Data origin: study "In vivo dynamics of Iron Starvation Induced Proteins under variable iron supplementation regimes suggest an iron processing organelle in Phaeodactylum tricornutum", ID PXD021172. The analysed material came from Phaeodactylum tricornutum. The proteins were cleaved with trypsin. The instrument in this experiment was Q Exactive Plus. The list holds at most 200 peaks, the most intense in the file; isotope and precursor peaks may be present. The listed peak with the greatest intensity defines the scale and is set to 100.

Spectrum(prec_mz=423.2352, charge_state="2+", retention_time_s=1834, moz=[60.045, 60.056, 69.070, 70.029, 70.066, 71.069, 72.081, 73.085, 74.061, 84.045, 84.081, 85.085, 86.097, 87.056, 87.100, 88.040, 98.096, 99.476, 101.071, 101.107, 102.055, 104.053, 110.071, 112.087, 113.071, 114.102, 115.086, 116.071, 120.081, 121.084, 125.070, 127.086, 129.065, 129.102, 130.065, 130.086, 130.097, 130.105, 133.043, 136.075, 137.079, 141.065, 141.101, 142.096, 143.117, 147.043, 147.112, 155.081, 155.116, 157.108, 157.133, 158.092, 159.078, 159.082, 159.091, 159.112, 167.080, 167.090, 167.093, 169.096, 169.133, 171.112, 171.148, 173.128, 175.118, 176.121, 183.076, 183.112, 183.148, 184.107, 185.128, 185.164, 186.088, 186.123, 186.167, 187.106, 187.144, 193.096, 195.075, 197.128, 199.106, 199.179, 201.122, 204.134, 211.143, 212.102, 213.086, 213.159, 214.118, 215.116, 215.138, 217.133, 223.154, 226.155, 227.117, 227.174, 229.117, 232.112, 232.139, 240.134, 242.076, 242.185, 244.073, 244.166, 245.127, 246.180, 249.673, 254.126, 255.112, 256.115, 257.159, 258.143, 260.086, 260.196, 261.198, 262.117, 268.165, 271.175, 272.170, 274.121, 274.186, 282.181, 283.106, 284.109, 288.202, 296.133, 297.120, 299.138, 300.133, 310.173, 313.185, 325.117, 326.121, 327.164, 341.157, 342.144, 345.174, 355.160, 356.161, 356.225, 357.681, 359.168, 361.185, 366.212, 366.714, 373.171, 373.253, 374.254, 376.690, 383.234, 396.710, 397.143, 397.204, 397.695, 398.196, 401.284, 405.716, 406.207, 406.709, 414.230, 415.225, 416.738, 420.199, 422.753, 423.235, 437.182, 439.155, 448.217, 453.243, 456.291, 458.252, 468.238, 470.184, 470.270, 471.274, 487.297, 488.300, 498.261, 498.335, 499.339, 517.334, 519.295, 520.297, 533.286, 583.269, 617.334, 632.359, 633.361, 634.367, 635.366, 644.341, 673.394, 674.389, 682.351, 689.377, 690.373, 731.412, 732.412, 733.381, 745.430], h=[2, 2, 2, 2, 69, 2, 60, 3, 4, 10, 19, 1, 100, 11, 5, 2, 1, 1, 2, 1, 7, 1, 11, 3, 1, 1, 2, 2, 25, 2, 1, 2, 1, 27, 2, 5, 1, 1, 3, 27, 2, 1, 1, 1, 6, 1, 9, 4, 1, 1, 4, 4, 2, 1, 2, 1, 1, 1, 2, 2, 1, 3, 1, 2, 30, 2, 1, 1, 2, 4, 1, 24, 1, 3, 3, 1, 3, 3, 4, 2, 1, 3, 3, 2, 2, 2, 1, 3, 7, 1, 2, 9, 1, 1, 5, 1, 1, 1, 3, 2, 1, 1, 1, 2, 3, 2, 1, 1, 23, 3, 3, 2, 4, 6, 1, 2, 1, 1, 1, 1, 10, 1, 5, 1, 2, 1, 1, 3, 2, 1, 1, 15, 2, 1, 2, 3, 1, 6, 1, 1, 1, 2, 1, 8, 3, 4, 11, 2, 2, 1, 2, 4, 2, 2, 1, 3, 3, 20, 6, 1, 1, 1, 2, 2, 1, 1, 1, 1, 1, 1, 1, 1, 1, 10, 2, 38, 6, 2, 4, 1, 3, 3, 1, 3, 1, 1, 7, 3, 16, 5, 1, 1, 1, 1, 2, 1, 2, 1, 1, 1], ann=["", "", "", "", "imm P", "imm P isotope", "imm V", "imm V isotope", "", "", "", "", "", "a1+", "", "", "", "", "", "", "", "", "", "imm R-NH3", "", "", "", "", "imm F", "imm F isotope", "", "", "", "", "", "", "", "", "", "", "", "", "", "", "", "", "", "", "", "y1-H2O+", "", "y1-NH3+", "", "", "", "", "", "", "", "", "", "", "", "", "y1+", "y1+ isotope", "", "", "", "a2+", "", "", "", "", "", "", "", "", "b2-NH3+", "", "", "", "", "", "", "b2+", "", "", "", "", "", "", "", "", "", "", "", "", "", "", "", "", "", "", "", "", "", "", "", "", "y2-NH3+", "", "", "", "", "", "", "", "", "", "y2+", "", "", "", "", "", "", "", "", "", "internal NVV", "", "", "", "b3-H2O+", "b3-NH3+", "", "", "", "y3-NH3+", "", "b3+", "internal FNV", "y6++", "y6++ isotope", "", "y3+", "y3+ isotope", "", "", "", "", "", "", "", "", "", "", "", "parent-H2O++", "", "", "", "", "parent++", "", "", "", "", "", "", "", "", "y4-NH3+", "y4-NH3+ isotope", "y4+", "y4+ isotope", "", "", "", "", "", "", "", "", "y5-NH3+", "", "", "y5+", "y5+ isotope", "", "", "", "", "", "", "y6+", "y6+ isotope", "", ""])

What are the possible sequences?
NPFNVVR, probability 99%

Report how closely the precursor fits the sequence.
Referenced to the computed m/z of 423.2350, the error is +0.4 ppm.

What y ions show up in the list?
y1, y2, y3, y4, y5 and y6.

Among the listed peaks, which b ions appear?
b2 and b3.